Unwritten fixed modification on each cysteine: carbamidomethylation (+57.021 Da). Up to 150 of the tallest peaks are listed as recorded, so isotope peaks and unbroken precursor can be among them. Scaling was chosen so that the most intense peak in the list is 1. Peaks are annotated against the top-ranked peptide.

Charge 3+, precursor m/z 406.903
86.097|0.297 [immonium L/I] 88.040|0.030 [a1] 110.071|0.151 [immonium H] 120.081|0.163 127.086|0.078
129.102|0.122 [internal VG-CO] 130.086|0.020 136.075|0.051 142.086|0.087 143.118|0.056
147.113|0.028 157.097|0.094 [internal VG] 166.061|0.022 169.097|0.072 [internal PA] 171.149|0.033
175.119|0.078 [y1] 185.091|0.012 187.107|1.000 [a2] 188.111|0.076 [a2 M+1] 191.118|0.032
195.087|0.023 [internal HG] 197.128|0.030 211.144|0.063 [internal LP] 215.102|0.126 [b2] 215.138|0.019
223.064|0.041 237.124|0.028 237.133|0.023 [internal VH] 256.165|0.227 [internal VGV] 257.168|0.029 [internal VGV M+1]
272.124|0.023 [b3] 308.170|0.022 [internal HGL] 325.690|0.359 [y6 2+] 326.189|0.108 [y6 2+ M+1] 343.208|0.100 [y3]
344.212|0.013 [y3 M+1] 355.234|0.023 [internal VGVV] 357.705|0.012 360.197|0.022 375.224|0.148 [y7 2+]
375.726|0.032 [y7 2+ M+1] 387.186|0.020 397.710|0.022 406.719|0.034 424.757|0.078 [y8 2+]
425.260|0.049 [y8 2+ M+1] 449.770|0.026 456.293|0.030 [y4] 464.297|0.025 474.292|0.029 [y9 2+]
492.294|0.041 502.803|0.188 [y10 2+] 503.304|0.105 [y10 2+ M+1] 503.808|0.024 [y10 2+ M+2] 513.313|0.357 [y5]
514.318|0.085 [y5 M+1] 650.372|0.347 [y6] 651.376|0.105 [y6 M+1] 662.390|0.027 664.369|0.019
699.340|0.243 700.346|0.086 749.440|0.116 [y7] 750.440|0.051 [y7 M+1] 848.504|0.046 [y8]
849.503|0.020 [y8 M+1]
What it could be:
1. DVGVVVHGLPAR [0.99]
Formula: C54H91N17O15
Monoisotopic mass: 1217.6881 Da
Matched intensity: 79%
Bond coverage: 9 of 11
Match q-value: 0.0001
Neutral mass: 1217.687 Da

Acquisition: The sample under study is from Homo sapiens. The sample: strain: MiaPaCa-2; material: cell lysate immunoprecipitate; genotype: Flag-NUPR1 overexpression; treatment: glucose starvation; time: 24 h; extract: anti-Flag immunoprecipitation. Digested with trypsin. Instrument: Q Exactive Plus, HCD.